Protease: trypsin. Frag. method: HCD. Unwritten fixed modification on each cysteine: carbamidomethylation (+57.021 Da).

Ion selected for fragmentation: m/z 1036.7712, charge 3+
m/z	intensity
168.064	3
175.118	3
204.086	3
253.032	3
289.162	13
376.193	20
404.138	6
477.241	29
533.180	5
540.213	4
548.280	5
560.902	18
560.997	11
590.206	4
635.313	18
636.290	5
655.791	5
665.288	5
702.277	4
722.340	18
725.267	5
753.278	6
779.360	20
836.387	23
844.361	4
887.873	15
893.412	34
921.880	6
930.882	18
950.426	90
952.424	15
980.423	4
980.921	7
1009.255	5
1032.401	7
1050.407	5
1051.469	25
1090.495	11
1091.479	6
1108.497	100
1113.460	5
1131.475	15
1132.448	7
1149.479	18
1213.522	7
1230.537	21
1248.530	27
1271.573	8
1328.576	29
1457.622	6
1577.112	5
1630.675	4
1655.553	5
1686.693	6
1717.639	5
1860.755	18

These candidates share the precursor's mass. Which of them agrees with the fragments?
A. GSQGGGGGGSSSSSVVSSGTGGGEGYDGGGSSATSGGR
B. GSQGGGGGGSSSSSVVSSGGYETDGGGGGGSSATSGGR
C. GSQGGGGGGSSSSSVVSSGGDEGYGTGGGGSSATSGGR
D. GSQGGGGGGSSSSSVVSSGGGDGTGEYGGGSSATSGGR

C: GSQGGGGGGSSSSSVVSSGGDEGYGTGGGGSSATSGGR.

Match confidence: secure, 99%
What each peak is: y1 (175.118) | y3 (289.162) | y4 (376.193) | y5 (477.241) | b8-18 (540.213) | y6 (548.280) | y7 (635.313) | y15(2+) (636.290) | y16-18(2+) (655.791) | b10 (702.277) | y8 (722.340) | y9 (779.360) | y10 (836.387) | y11 (893.412) | y22-18(2+) (921.880) | y22(2+) (930.882) | y12 (950.426) | y23(2+) (980.423) | y23(2+) isotope (980.921) | b14-18 (1032.401) | b14 (1050.407) | y13 (1051.469) | y14-18 (1090.495) | y14-17 (1091.479) | y14 (1108.497) | b15-18 (1131.475) | b15-17 (1132.448) | b15 (1149.479) | b16-18 (1230.537) | b16 (1248.530) | y15 (1271.573) | y16 (1328.576) | y17 (1457.622) | y20 (1686.693) | y22 (1860.755)